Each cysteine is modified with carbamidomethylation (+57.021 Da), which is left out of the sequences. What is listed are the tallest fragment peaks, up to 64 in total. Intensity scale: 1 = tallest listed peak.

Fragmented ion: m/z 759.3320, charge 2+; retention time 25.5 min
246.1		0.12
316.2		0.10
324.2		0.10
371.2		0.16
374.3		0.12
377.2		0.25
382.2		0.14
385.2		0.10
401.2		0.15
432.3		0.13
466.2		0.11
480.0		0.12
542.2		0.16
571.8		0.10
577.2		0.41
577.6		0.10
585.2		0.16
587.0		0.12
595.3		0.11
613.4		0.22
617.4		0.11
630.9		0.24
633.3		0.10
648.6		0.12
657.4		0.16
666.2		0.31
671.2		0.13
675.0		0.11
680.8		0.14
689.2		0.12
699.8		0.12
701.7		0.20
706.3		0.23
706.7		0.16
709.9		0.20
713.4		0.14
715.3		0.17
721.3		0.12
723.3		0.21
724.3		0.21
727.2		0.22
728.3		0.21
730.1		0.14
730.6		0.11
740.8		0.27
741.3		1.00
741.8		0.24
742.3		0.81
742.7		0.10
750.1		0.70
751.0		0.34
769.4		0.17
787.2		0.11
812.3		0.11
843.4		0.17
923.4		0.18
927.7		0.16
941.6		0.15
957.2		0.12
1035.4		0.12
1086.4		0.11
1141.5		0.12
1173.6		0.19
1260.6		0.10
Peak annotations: y2 +AR = 246.1, y3 +M = 377.2, y5 +SL = 577.2, y6 +E = 706.3, y7 +H = 843.4, y9 +EN = 1086.4, y10 +S = 1173.6, y11 +S = 1260.6, y11^2 = 630.9, y12^2 +A = 666.2, b5 = 432.3, b8 +ENH = 812.3, b11 +ESL = 1141.5, b9-H2O = 923.4, p-H2O^2 = 750.1
Peptide matches:
1. GEASSENHESLMAR	99%
Modified residues: none; Monoisotopic mass: 1516.6576 Da; Error: -5.4 ppm; Backbone bonds with an ion: 9 of 13; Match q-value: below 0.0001; Source protein: Intraflagellar transport protein 172 homolog (AB1Y20_003923, A0AB34J579); Position in protein: 1274-1287; Protein's organism: Prymnesium parvum; Neutral mass: 1516.649 Da; Residues whose order the peaks leave open: G1-E2, E6-N7, S10-L11, A13-R14

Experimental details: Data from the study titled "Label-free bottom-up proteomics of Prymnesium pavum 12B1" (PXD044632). Sample species: Prymnesium parvum. Sample conditions: strain: 12B1; material: lyophilized cell pellet; extract: tryptic peptides (urea/SDS lysate). Proteins were proteolysed with trypsin. Setup: Orbitrap Fusion, CID. MS2 resolution: low (0.5 m/z tolerance).